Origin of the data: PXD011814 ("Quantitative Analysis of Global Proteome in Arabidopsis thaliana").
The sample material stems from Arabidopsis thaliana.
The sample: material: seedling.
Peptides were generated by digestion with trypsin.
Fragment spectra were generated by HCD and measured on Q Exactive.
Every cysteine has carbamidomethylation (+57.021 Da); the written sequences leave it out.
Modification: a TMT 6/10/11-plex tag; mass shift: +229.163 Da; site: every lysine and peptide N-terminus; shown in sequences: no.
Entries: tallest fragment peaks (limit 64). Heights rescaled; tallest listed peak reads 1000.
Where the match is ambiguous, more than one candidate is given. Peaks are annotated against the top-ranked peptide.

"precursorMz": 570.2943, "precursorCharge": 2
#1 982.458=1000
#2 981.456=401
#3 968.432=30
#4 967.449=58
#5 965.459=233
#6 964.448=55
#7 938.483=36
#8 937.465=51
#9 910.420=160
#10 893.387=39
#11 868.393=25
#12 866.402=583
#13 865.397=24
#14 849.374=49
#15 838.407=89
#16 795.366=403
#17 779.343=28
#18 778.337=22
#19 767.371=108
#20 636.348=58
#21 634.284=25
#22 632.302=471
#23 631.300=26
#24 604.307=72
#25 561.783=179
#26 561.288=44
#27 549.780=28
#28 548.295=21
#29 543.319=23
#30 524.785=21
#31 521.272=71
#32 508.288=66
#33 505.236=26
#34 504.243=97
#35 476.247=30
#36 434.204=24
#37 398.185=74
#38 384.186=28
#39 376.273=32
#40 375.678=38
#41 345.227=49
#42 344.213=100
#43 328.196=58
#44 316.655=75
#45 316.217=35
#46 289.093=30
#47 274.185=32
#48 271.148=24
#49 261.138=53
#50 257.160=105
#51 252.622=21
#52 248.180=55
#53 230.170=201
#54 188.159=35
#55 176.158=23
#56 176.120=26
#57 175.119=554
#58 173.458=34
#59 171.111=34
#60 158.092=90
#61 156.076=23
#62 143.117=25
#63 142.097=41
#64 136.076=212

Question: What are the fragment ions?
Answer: y1 = 175.119, y2 = 274.185, y3 = 345.227, y4 = 508.288, y5 = 636.348, b1 = 344.213, b2 = 504.243, b3 = 632.302, b4 = 795.366, b5 = 866.402, y1-NH3 = 158.092, y2-NH3 = 257.160, y3-NH3 = 328.196, y6-NH3 = 779.343, b4-NH3 = 778.337, b5-NH3 = 849.374, a1 = 316.217, a2 = 476.247, a3 = 604.307, a4 = 767.371, a5 = 838.407, precursor-H2O^2+ = 561.288, precursor-NH3^2+ = 561.783, internal-AV-CO = 143.117, internal-AV = 171.111, immonium Y = 136.076, tag ion = 230.170, y1 isotope = 176.120

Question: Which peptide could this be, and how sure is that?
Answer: {"NCQYAVR": 0.99}

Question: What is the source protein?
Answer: Glutamate--glyoxylate aminotransferase 2 (GGAT2, Q9S7E9), residues 17 to 23 (not unique: other genes encoding it, 2).

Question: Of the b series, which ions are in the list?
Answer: b1, b2, b3, b4 and b5.

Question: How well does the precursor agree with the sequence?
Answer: The theoretical m/z is 570.2951, which gives an error of -1.4 ppm.

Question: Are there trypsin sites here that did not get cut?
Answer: No missed cleavages.